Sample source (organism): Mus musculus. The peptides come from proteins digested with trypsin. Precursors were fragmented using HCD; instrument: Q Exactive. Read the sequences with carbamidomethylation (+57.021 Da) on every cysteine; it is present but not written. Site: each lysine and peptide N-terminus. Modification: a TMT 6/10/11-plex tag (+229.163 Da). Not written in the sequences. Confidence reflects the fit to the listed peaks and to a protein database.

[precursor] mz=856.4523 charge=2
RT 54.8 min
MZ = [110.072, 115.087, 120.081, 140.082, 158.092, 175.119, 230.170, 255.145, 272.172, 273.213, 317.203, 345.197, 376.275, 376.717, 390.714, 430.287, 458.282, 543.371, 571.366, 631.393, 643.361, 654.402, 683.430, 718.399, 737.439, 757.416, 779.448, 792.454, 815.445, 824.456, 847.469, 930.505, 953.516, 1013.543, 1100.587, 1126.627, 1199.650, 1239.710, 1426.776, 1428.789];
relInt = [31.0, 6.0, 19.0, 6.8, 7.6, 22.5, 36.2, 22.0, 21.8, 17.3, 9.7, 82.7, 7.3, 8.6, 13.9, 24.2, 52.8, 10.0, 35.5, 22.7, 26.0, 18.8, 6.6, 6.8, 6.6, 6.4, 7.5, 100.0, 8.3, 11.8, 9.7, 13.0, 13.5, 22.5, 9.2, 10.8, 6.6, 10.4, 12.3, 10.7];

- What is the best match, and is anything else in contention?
  DLLM(+15.99)M(+15.99)SEFVLPR [confident]

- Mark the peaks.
  F immonium = 120.081, y1-NH3 = 158.092, y1 = 175.119, intact tag = 230.170, y2-NH3 = 255.145, y2 = 272.172, a1 = 317.203, b1 = 345.197, a2 = 430.287, b2 = 458.282, a3 = 543.371, b3 = 571.366, y5 = 631.393, b4-CH4SO = 654.402, b4 = 718.399, parent-CH4SO²⁺ = 824.456, y7 = 847.469, y8-CH4SO = 930.505

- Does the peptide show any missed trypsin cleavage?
  The peptide contains none.